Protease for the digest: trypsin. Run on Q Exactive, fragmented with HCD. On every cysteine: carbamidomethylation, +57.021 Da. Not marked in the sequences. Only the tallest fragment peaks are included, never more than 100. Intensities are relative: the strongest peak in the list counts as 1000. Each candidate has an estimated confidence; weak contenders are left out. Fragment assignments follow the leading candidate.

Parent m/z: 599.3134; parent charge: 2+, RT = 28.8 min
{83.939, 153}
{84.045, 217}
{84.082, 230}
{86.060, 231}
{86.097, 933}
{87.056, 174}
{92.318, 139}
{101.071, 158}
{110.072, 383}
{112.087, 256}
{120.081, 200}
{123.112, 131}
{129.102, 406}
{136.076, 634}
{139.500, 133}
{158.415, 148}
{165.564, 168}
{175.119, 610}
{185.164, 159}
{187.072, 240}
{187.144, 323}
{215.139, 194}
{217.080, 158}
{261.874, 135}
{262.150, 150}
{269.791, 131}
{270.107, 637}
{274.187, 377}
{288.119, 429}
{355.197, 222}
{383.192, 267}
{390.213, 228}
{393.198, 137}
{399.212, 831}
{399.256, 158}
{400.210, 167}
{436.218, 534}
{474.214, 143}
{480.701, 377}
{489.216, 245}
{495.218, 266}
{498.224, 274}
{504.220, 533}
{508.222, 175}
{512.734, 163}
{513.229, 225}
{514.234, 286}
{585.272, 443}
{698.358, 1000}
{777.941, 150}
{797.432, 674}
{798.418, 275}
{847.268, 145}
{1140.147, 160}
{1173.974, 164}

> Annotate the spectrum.
175.119 -> y1 +R; 262.150 -> y2 +S; 399.212 -> y3 +H; 514.234 -> y4 +D; 585.272 -> y5 +A; 698.358 -> y6 +I; 797.432 -> y7 +V; 187.072 -> b2 +AD; 288.119 -> b3 +T; 390.213 -> y7-H2O++; 270.107 -> b3-H2O; 383.192 -> b4-H2O; 187.144 -> internal TL-CO; 215.139 -> internal TL; 217.080 -> internal DT; 86.097 -> Imm-L/I; 110.072 -> Imm-H; 112.087 -> Imm-R-NH3

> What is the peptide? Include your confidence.
ADTLVIADHSR
Probability correct: 99%
Runners-up: -

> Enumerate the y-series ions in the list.
y1, y2, y3, y4, y5, y6 and y7.